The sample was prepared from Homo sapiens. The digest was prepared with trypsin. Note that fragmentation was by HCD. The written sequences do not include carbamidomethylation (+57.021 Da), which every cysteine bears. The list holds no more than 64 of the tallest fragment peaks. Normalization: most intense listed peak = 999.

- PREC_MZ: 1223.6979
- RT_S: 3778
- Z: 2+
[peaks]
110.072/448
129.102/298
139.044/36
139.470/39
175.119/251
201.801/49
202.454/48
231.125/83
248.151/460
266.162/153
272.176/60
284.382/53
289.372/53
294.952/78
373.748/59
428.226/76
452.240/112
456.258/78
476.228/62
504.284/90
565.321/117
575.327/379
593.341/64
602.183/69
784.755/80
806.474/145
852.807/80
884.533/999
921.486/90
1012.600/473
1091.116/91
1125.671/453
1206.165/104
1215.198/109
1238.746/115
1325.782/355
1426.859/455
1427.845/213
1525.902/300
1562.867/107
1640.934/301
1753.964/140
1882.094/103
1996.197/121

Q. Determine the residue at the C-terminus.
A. That is arginine (R).

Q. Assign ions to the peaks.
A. immonium H at 110.072; y1 at 175.119; b2-H2O at 248.151; b2 at 266.162; internal WIQ at 428.226; b3 at 452.240; y4 at 504.284; b4 at 565.321; y5 at 575.327; b6 at 806.474; y8 at 884.533; b7 at 921.486; y9 at 1012.600; y19++ at 1091.116; y10 at 1125.671; precursor-NH3++ at 1215.198; y11 at 1238.746; y12 at 1325.782; y13 at 1426.859; y14 at 1525.902; b13 at 1562.867; y15 at 1640.934; y17 at 1882.094

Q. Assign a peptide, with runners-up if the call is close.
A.
  HKWIQIDVTSLLQPLVASNKR 98%

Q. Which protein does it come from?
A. Growth/differentiation factor 9 (GDF9, O60383), residues 209 to 229.